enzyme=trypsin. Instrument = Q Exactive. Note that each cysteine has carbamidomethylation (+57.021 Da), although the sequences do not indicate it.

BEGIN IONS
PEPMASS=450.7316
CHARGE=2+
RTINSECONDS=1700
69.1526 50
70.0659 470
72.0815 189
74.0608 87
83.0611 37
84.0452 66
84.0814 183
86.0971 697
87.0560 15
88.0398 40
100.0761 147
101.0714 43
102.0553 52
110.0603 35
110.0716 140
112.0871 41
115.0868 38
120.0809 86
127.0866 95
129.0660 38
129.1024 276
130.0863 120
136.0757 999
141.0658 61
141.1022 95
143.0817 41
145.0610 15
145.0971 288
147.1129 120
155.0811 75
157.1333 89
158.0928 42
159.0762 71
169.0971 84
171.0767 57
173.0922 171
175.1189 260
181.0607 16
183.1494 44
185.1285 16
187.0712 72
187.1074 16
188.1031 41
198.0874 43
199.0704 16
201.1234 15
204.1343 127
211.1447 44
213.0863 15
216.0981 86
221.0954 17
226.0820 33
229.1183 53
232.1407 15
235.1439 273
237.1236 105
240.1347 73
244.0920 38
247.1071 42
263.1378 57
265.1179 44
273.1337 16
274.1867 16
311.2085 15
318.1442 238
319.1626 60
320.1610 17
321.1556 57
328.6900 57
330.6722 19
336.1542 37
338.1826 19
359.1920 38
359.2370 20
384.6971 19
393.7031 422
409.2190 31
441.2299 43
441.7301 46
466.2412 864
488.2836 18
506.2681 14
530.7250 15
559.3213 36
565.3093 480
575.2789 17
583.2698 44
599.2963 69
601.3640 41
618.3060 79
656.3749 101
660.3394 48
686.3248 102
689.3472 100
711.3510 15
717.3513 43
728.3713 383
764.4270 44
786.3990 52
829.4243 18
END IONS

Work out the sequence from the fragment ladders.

Precursor: m/z 450.7316; charge: 2+; neutral mass: 899.449 Da.

Series: y; read from: C-terminus; start: water plus a proton (19.018):
y1 175.1189: +156.1011 = R
y2 338.1826: +163.0637 = Y
y3 409.2190: +71.0364 = A
y4 466.2412: +57.0222 = G
y5 565.3093: +99.0681 = V
y6 728.3713: +163.0620 = Y
y7 829.4243: +101.0530 = T
From the last y ion to the intact peptide (MH+): 71.03 = A

Beginning at a proton (1.007), read the b ions from the N-terminus:
b2 173.0922: +172.0849 = a gap, perhaps A + T
b3 336.1542: +163.0620 = Y

The spectrum is assigned to ATYVGAYR, calculated mass 899.450 Da.

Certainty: almost certain
Annotated peaks: 136.0757 Imm-Y; 466.2412 y4; 565.3093 y5; 728.3713 y6; 145.0971 a2; 235.1439 int. YV-CO; 175.1189 y1; 318.1442 b3-H2O; 72.0815 Imm-V; 173.0922 b2; 237.1236 int. TY-CO; 74.0608 Imm-T; 155.0811 b2-H2O; 321.1556 y2-NH3; 263.1378 int. YV; 441.7301 prec-H2O 2+; 265.1179 int. TY; 101.0714 int. GA-CO; 247.1071 int. TY-H2O; 158.0928 y1-NH3; 112.0871 Imm-R-NH3; 129.0660 int. GA; 336.1542 b3; 409.2190 y3; 338.1826 y2; 829.4243 y7; 320.1610 int. YVG; 711.3510 y6-NH3
Likely interfering peptide: IPAGIEDGK, charge 2, m/z 450.24; its peaks: 147.1129 y1; 204.1343 y2; 211.1447 b2; 319.1626 y3; 618.3060 y6; 689.3472 y7; 786.3990 y8